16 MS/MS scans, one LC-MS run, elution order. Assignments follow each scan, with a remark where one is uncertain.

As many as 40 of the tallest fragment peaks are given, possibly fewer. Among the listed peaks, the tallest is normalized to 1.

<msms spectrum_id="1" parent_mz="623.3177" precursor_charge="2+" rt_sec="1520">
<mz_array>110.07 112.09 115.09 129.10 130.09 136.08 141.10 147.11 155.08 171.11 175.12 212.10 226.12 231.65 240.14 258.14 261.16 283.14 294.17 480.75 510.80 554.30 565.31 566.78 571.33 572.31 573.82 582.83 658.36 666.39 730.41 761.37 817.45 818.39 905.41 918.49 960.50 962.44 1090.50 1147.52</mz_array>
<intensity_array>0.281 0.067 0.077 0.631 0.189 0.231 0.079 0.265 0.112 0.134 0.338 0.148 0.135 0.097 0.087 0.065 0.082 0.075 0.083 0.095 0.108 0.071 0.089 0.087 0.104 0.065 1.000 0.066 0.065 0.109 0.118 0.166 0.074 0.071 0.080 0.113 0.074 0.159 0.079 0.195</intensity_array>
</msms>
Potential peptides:
1) IGN(deam)AKGDEALEK - 90%
Mods: deamidation on N3
Precursor mass error: -3.2 ppm
Taxon: Oryctolagus cuniculus
Peak labels:
129.10,y1-H2O
147.11,y1
130.09,y1-NH3
761.37,y7
171.11,b2
480.75,y9 2+
566.78,y11 2+
960.50,y9
258.14,a3

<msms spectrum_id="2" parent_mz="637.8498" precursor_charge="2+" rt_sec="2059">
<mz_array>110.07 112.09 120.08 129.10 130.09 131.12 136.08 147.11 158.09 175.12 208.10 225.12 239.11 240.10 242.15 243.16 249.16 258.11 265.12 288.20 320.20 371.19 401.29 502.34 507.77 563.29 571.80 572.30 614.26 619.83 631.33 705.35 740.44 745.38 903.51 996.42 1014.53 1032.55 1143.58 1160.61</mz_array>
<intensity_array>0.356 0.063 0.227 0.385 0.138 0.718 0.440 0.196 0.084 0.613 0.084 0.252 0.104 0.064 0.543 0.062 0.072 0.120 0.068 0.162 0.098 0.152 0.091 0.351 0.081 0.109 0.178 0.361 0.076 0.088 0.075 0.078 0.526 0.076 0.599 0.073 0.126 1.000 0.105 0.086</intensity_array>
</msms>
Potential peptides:
1) LQEYTHTILR at M+1 - 99%
Mods: none
Taxon: Oryctolagus cuniculus
Peak labels:
1032.55,y8
175.12,y1
903.51,y7
242.15,b2
740.44,y6
136.08,imm Y
572.30,y9-NH3 2+
110.07,imm H
502.34,y4
225.12,b2-NH3
571.80,y9-H2O 2+
288.20,y2
371.19,b3
1014.53,y8-H2O
258.11,QE internal
1143.58,y9-NH3
239.11,TH internal
320.20,y5 2+
401.29,y3
1160.61,y9
158.09,y1-NH3
507.77,y8-H2O 2+
265.12,YT internal
240.10,QE-H2O internal
112.09,imm R-NH3

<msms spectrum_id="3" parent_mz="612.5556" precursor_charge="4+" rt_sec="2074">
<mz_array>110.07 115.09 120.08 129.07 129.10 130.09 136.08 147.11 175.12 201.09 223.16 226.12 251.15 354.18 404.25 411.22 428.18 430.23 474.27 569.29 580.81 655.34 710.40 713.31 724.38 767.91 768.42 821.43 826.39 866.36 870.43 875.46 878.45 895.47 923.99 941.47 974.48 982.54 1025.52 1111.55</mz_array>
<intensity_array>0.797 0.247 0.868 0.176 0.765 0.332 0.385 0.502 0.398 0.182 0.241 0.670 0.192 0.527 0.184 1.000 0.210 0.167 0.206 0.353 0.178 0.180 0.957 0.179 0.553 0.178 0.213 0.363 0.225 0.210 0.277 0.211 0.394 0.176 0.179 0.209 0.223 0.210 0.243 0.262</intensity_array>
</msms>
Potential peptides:
1) MDPQQPSQDPVGRPIMHQSGIK at M+1 - 90%
Mods: none
Peak labels:
710.40,y13 2+
110.07,imm H
129.10,y1-H2O
354.18,PQQ internal
147.11,y1
130.09,y1-NH3
768.42,y14 2+ 13C
875.46,y16 2+
428.18,PSQD internal
404.25,y4
923.99,y17 2+
767.91,y14 2+

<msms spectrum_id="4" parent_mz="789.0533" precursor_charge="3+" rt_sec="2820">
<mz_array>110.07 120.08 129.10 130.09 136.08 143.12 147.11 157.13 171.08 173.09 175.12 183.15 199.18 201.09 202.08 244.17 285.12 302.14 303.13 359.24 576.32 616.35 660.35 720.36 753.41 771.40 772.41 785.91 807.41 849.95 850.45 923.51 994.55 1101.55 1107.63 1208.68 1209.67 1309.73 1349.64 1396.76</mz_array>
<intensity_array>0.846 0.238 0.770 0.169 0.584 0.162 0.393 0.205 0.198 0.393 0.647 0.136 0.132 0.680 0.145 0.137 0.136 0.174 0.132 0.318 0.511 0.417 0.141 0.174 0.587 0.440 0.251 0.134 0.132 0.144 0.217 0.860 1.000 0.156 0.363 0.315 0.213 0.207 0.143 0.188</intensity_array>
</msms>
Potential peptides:
1) AETSNYGASSSTTIAGLHAADALR at M+1 - 95%
Mods: none
Taxon: Oryctolagus cuniculus
Peak labels:
994.55,y10
923.51,y9
110.07,imm H
201.09,b2
175.12,y1
753.41,y7
136.08,imm Y
616.35,y6
173.09,a2
1107.63,y11
359.24,y3
1208.68,y12
850.45,y18 2+ 13C
1309.73,y13
1396.76,y14
302.14,b3
202.08,SN internal
849.95,y18 2+
285.12,TSN-H2O internal
785.91,y16 2+
303.13,TSN internal

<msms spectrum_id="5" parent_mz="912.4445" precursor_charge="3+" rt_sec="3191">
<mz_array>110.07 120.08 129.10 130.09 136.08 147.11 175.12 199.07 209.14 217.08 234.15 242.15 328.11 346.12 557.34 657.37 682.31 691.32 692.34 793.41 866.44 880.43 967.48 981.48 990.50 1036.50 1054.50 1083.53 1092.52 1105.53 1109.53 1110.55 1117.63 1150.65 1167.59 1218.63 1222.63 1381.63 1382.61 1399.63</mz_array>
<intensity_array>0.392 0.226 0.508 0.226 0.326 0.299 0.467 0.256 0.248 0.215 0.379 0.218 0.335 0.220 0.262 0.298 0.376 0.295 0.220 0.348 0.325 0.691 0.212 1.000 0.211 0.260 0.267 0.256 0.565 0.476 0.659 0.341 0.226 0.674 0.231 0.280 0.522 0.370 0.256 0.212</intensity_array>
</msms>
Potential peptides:
1) ESEPPKLGDEETSIIQTSTEDTLSK at M+1 - 90%
Mods: none
Taxon: Oryctolagus cuniculus
Peak labels:
981.48,y9
880.43,y8
1109.53,y10
1092.52,y10-NH3
1222.63,y11
129.10,y1-H2O
234.15,y2
328.11,b3-H2O
147.11,y1
691.32,b13-H2O 2+
199.07,b2-H2O
1382.61,b13-NH3
130.09,y1-NH3
346.12,b3
242.15,IQ internal
217.08,b2
1399.63,b13

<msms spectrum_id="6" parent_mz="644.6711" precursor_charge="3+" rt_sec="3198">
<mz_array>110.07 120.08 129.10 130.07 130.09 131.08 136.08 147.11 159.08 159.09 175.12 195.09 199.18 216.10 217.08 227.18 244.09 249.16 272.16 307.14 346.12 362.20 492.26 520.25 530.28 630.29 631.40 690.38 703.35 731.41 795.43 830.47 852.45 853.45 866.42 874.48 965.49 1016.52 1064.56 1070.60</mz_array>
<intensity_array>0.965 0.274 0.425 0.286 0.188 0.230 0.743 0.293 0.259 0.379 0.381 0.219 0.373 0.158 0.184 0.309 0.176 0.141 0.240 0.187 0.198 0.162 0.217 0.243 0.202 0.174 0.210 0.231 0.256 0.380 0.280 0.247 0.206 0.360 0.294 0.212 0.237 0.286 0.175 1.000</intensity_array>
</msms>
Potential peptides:
1) VN(deam)GAPLDGHPVAGDVIFPR - 65%
Peak labels:
1070.60,y10
110.07,imm H
175.12,y1
795.43,y15 2+
120.08,imm F
520.25,PLDGH internal
874.48,y8
631.40,y5
244.09,N(deam)GA internal

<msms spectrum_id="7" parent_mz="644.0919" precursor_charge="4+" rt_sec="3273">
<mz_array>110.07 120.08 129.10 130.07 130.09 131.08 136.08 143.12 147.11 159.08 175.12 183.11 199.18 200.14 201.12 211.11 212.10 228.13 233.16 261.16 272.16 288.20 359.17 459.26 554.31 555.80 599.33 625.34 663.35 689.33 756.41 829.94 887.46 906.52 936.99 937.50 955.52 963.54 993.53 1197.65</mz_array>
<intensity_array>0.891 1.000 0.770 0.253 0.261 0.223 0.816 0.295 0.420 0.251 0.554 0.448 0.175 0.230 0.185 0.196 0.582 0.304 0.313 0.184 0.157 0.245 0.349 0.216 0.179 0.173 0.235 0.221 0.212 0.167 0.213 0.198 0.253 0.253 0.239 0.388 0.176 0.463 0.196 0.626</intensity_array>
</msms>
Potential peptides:
1) LNPNFLVDFGKEPHGPALAHELR at M+2 - 85%
2) LNPN(deam)FLVDFGKEPHGPALAHELR at M+1 - 10%
Mods: none
Taxon: Oryctolagus cuniculus
Peak labels (top candidate):
120.08,imm F
110.07,imm H
1197.65,y11
212.10,NP internal
175.12,y1
963.54,y9
937.50,y17 2+ 13C
359.17,PNF internal
233.16,FL-CO internal
228.13,b2
906.52,y8
887.46,y16 2+
288.20,y2
936.99,y17 2+
599.33,y11 2+
200.14,a2
625.34,y5
756.41,y14 2+
829.94,y15 2+
993.53,y18 2+
211.11,b2-NH3
261.16,FL internal
554.31,y4

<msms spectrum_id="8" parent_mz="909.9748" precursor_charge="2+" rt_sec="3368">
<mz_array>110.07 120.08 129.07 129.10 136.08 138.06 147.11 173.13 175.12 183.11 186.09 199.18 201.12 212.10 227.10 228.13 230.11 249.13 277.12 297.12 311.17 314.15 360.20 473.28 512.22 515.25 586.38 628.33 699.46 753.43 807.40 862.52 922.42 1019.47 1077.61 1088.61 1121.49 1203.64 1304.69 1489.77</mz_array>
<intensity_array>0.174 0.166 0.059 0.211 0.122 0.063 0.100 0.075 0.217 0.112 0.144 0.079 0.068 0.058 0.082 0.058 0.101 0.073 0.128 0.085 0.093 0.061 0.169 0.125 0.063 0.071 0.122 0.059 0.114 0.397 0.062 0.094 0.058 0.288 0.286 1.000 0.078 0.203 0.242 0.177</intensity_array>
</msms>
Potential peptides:
1) VTQGQTDPEYLLLGQR at M+1 - 99%
Mods: none
Taxon: Oryctolagus cuniculus
Peak labels:
1088.61,y9
1304.69,y11
175.12,y1
1203.64,y10
1489.77,y13
360.20,y3
186.09,QG internal
473.28,y4
136.08,imm Y
699.46,y6
183.11,b2-H2O
230.11,TQ internal
862.52,y7
311.17,b3-H2O
227.10,PE internal
173.13,a2
201.12,b2
314.15,QGQ internal
212.10,TQ-H2O internal

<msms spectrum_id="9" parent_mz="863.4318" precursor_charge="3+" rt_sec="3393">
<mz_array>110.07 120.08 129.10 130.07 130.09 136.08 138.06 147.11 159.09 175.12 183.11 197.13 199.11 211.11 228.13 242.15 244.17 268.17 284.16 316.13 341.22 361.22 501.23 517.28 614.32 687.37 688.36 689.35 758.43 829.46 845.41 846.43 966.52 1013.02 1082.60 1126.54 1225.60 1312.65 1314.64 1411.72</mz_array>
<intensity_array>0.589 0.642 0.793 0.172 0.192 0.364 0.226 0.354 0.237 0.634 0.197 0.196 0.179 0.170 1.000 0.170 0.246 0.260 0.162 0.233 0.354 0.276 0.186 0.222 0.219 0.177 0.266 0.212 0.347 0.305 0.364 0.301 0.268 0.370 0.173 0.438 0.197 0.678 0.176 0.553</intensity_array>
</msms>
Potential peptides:
1) LNFSTPTSTNIVSVC(cam)HAAGLGAVDR at M+1 - 95%
Mods: carbamidomethylation on C15
Taxon: Oryctolagus cuniculus
Peak labels:
228.13,b2
1312.65,y13
120.08,imm F
175.12,y1
110.07,imm H
1411.72,y14
1126.54,y11
1013.02,y20 2+
341.22,LGAV internal
829.46,y9
966.52,y10
517.28,y5
614.32,PTSTNI internal
1225.60,y12
501.23,PTSTN internal
199.11,TP internal
687.37,y7
242.15,AGL internal
211.11,b2-NH3

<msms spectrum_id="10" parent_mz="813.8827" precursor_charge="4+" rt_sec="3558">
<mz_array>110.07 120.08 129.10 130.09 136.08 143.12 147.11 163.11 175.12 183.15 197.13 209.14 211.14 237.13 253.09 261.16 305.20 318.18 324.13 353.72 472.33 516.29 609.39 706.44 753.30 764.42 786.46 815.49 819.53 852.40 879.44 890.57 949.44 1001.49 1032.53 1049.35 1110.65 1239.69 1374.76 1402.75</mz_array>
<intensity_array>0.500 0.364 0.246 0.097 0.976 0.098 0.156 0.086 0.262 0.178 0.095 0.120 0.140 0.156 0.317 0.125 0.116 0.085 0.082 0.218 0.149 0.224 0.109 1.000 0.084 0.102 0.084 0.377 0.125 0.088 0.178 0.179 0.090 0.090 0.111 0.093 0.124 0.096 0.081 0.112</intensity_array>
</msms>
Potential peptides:
1) HVTGGYTVTYHPDGPEGQAYEIDFTPPFR at M+1 - 60%
Peak labels:
136.08,imm Y
110.07,imm H
120.08,imm F
175.12,y1
516.29,y4
879.44,y7
237.13,b2
209.14,a2
764.42,y6

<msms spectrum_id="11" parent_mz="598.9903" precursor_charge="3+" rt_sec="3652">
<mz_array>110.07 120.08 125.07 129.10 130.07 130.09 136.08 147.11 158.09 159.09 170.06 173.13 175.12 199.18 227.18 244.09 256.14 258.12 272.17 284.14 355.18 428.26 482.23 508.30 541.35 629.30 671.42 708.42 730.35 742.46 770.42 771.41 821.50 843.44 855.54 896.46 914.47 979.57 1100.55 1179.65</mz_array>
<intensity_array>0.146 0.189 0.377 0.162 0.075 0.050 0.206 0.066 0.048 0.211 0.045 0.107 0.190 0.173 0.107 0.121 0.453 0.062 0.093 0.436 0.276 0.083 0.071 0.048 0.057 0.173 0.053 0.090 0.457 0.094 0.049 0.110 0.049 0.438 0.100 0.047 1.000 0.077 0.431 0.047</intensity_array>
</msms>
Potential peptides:
1) ILEQMAESALSLHVPR at M+1 - 95%
Mods: none
Taxon: Oryctolagus cuniculus
Peak labels:
175.12,y1
199.18,a2
110.07,imm H
227.18,b2
272.17,y2
708.42,y6
979.57,y9
821.50,y7
158.09,y1-NH3
508.30,y4
1179.65,y11

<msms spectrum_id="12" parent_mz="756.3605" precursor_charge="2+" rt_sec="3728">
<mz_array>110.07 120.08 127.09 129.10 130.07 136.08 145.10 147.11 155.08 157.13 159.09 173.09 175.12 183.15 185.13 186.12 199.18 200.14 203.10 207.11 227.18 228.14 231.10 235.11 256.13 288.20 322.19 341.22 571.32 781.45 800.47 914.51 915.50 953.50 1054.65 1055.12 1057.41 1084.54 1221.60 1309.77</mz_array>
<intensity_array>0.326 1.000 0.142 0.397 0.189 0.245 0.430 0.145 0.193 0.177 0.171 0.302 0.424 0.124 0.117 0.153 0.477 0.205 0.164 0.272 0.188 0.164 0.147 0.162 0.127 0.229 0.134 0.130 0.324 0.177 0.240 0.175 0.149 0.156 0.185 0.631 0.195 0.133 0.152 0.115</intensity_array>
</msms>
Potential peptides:
1) LINIDFMDADESK at M+1 - 50%
Peak labels:
120.08,imm F
199.18,a2
129.10,y1-H2O
1057.41,y9
227.18,b2
147.11,y1
341.22,b3

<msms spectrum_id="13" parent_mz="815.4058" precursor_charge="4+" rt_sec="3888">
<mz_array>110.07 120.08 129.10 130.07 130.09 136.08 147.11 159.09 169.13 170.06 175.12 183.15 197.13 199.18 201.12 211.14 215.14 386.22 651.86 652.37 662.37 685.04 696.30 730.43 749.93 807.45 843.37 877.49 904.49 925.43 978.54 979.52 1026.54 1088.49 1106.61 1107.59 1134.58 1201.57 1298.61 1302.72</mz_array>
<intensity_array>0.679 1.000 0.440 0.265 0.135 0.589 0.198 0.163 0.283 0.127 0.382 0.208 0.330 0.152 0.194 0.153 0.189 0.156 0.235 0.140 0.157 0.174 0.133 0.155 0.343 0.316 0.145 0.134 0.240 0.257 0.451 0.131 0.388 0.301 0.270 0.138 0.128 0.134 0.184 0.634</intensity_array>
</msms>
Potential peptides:
1) LDHNTDFFSEPFGHN(deam)GRPNSLLVYIPNR at M+1 - 75%
Peak labels:
120.08,imm F
110.07,imm H
136.08,imm Y
1026.54,y18 2+
175.12,y1
749.93,y13 2+
807.45,y14 2+
904.49,y16 2+
183.15,IP-CO internal
201.12,a2
1298.61,b23 2+
662.37,y5
386.22,y3
211.14,IP internal
843.37,b7
696.30,b6
1134.58,y20 2+

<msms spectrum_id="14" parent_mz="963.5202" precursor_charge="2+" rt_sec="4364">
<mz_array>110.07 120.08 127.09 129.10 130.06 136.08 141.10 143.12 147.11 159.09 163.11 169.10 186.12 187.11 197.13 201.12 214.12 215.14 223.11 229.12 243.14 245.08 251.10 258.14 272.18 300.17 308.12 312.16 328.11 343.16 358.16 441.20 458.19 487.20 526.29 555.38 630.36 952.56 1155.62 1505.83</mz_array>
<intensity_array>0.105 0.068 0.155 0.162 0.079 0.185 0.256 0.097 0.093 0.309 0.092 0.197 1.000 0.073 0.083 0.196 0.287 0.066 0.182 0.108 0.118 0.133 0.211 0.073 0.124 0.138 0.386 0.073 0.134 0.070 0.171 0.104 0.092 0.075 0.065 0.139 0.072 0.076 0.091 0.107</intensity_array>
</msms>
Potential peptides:
1) SYGIPDDLLYSFPVVIK - 80%
Peak labels:
308.12,b3
251.10,b2
136.08,imm Y
223.11,a2
129.10,y1-H2O
555.38,y5
328.11,PDD internal
1505.83,y13
441.20,IPDD internal
147.11,y1
952.56,y8
120.08,imm F

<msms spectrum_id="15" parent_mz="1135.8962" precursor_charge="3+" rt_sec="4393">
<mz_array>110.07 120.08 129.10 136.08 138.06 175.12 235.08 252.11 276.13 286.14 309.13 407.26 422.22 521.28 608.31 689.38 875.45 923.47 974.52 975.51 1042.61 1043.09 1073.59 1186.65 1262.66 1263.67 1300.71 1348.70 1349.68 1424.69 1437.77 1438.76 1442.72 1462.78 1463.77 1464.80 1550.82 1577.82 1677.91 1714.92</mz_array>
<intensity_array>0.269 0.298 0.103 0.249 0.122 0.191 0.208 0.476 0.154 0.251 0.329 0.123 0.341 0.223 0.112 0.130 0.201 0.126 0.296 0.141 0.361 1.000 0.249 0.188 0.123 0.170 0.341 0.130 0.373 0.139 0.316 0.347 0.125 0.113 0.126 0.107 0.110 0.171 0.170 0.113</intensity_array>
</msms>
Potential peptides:
1) NHGLVSVGESAEEAFYYIHNLVVAC(cam)EIQVR at M+2 - 90%
Mods: carbamidomethylation on C25
Taxon: Oryctolagus cuniculus
Peak labels:
252.11,b2
1438.76,y12 13C
1300.71,y11
422.22,b4
309.13,b3
1437.77,y12
120.08,imm F
974.52,y8
110.07,imm H
286.14,VGE internal
136.08,imm Y
1073.59,y9
521.28,b5
235.08,b2-NH3
875.45,y7
175.12,y1
1186.65,y10
689.38,b7-H2O
608.31,b6
1550.82,y13

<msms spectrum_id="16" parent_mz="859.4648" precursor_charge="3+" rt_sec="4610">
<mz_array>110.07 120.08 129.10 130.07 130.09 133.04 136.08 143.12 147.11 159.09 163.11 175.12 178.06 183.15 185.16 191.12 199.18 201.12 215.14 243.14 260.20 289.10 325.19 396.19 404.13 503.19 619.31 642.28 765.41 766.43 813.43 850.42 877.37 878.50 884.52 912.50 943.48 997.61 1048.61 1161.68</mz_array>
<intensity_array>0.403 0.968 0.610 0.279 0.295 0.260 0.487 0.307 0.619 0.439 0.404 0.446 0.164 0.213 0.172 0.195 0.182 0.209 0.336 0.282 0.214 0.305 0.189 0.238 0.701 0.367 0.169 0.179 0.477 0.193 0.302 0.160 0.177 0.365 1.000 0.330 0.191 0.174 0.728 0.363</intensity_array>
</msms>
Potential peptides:
1) IEKELEAVC(cam)QDVLGLLDNYLIK at M+1 - 90%
Mods: carbamidomethylation on C9
Taxon: Oryctolagus cuniculus
Peak labels:
1048.61,y9
404.13,C(cam)QD internal
147.11,y1
129.10,y1-H2O
136.08,imm Y
765.41,y6
503.19,VC(cam)QD internal
878.50,y7
1161.68,y10
215.14,a2
912.50,b8
813.43,b7
130.09,y1-NH3
243.14,b2
133.04,imm C(cam)
260.20,y2

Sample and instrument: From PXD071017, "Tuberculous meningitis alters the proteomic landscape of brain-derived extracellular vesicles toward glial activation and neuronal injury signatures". Origin (species): Oryctolagus cuniculus. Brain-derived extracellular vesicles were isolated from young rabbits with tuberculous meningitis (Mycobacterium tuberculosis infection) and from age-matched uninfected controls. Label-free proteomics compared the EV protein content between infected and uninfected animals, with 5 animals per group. The sample was digested using trypsin. The mass spectrometer used for acquisition was Orbitrap Exploris 240.